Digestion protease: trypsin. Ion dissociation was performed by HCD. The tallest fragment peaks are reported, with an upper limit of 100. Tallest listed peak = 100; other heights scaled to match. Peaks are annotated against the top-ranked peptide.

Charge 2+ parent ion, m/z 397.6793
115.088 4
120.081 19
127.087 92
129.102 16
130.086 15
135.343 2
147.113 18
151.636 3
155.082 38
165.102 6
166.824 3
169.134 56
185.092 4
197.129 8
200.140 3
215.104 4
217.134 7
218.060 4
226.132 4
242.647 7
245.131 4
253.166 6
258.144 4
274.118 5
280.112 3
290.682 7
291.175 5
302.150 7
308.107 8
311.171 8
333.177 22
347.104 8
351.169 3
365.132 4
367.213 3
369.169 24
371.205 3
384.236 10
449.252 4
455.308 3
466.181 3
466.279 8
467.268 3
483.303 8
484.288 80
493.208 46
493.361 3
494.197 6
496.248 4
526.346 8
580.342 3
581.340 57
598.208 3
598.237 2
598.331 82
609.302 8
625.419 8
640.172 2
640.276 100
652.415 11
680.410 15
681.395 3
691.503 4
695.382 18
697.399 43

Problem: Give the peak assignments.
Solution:
ion	m/z
y1	147.113
y3	333.177
y4	493.208
y5	640.276
y6++	369.169
b2	155.082
b3	302.150
y1-H2O	129.102
y1-NH3	130.086
y2-H2O	258.144
a2	127.087
C(+57.02)GE internal	347.104
Imm-F	120.081

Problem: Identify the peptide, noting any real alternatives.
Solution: GPFC(+57.02)GEK
Assignment confidence: firm